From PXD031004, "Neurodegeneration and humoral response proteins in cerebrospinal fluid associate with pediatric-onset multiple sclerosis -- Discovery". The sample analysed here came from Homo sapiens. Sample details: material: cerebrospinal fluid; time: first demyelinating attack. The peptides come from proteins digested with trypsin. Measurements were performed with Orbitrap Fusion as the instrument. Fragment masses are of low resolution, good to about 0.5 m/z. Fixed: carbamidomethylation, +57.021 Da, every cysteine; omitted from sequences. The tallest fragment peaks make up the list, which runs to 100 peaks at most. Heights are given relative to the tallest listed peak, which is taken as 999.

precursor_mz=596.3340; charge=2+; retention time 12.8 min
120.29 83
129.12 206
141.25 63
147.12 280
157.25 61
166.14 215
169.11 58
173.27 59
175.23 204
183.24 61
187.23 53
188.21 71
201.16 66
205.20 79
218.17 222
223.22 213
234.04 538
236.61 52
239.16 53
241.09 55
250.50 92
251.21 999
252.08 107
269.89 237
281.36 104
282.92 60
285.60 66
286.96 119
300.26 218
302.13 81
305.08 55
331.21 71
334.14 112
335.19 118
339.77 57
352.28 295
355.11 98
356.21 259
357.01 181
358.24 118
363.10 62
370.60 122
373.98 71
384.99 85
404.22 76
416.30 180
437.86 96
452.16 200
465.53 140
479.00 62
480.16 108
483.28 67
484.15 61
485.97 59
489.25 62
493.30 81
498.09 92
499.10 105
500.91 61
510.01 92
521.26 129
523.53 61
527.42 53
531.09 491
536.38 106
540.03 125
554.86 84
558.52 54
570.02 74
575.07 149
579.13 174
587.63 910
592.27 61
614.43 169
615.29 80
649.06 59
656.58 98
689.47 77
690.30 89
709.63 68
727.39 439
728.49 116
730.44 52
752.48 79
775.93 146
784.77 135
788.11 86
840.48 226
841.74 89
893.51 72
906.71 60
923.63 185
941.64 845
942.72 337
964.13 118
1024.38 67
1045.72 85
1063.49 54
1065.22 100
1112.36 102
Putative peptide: IHTILSNTHR
Chance of being right: 99%
Close rivals: none in contention
PTMs: none
Chemical formula: C51H86N18O15
Calculated monoisotopic mass: 1190.6520 Da
Precursor mass error: +1.2 ppm
Share of listed intensity explained: 40%
Backbone bonds with an ion: 7 of 9
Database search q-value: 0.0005
Organism: Homo sapiens
Order taken from the database: N7-H9
Peak labels: y1 = 175.23; y4 = 527.42; y5 = 614.43; y6 = 727.39; y7 = 840.48; y8 = 941.64; y9^2 = 540.03; b2 = 251.21; b3 = 352.28; b4 = 465.53; y1-H2O = 157.25; y9-H2O^2 = 531.09; b3-H2O = 334.14; a2 = 223.22; prec-H2O^2 = 587.63; y5 M+1 = 615.29; y6 M+1 = 728.49; y8 M+1 = 942.72